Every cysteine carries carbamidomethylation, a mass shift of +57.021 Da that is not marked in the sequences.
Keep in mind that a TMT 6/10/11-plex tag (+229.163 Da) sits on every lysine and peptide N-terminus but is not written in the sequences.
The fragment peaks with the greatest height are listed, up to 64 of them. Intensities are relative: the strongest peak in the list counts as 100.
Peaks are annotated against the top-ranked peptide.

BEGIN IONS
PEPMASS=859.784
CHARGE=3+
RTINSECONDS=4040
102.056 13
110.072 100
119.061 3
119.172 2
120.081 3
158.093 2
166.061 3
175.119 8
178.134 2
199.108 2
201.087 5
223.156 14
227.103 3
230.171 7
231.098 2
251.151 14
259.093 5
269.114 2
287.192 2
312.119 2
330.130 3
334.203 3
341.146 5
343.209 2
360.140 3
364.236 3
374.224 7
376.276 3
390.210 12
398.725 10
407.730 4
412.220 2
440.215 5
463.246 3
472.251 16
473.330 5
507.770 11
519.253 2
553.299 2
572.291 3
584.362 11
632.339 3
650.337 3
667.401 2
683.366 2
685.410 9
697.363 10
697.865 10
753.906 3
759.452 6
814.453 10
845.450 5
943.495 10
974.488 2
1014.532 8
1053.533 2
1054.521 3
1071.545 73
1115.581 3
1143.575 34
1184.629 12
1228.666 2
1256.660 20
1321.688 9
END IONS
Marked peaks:
175.119: y1
390.210: y4
519.253: y5
632.339: y6
845.450: y8
974.488: y9
1071.545: y10
1184.629: y11
1321.688: y12
287.192: b1
374.224: b2
584.362: b4
685.410: b5
814.453: b6
943.495: b7
1014.532: b8
1143.575: b9
1256.660: b10
697.363: b11++
753.906: b12++
158.093: y1-NH3
1053.533: y10-H2O
1054.521: y10-NH3
667.401: b5-H2O
1115.581: a9
1228.666: a10
199.108: int(PE-CO)
201.087: int(EA)
223.156: int(IH-CO)
227.103: int(PE)
231.098: int(TE)
251.151: int(IH)
259.093: int(EE)
312.119: int(EEA-H2O)
330.130: int(EEA)
341.146: int(PEN)
360.140: int(TEE)
364.236: int(IHL)
440.215: int(PENV)
553.299: int(PENVI)
102.056: E immonium
110.072: H immonium
230.171: whole tag
697.865: b11++ isotope
First choice: GSPLTEEAEIHLPENVIEGSAR
Posterior probability: 99%
Modified residues: only the fixed ones | Molecular formula: C108[13C]4H182N29[15N]O39 | Monoisotopic mass: 2576.3285 Da | Share of listed intensity explained: 84% | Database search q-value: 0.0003

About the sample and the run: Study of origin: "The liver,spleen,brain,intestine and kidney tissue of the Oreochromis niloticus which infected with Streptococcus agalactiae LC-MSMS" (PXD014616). The sample was prepared from Oreochromis niloticus niloticus. Nile tilapia were infected with a virulent Streptococcus agalactiae strain (HN016) or its attenuated passage-derived strain (YM001), alongside uninfected controls, to study how the pathogen causes acute meningitis. Host tissues were analysed by TMT-labelled quantitative proteomics with high-pH peptide fractionation. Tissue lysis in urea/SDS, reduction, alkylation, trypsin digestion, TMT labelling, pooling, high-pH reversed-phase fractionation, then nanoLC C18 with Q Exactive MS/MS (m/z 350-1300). The protease here was trypsin. The spectra come from Q Exactive, and fragmentation was by HCD.